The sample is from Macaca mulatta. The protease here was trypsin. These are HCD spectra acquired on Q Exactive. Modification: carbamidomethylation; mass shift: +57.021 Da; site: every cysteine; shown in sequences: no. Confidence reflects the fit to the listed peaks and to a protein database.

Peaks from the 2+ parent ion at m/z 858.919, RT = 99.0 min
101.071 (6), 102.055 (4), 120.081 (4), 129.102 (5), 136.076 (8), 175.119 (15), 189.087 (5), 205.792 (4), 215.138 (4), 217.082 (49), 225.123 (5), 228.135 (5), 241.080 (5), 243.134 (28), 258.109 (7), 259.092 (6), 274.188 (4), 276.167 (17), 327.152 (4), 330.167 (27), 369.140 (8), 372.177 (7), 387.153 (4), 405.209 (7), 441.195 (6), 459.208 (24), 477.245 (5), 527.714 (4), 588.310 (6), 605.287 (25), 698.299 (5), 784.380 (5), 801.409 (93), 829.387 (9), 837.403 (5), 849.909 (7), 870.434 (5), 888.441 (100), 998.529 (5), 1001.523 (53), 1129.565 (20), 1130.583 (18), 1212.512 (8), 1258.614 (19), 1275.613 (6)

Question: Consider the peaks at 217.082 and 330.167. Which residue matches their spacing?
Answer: The gap comes to 113.085. The residue that fits is leucine or isoleucine (L/I), residue mass 113.084.

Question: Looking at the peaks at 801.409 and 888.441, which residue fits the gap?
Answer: Spacing 87.032 -> serine (S), residue mass 87.032.

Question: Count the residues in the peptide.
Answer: 15 residues.

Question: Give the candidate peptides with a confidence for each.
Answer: SELEEQLSPVAEETR - near certain, 99%

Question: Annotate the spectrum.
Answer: 175.12 -> y1 +R; 276.17 -> y2 +T; 405.21 -> y3 +E; 605.29 -> y5 +AE; 801.41 -> y7 +PV; 888.44 -> y8 +S; 1001.52 -> y9 +L; 1258.61 -> y11 +EQ; 217.08 -> b2 +SE; 330.17 -> b3 +L; 459.21 -> b4 +E; 829.39 -> b7 +EQL; 784.38 -> y7-NH3; 870.43 -> y8-H2O; 441.20 -> b4-H2O; 698.30 -> b6-H2O; 189.09 -> a2; 849.91 -> precursor-H2O²⁺; 215.14 -> EL-CO internal; 225.12 -> EL-H2O internal; 241.08 -> EE-H2O internal; 243.13 -> EL internal; 258.11 -> EQ internal; 259.09 -> EE internal; 369.14 -> EEQ-H2O internal; 372.18 -> ELE internal; 387.15 -> EEQ internal; 101.07 -> immonium Q; 102.06 -> immonium E

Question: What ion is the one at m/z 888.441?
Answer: That's y8 at m/z 888.441, in other words the last 8 residues (SPVAEETR), charge 1+.

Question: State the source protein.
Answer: Apolipoprotein E (APOE, Q28502), residues 94 to 108.

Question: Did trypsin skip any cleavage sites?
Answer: Missed sites: 0.

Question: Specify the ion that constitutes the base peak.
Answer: Identity of m/z 888.441: y8 - the last 8 residues (SPVAEETR), charge 1+.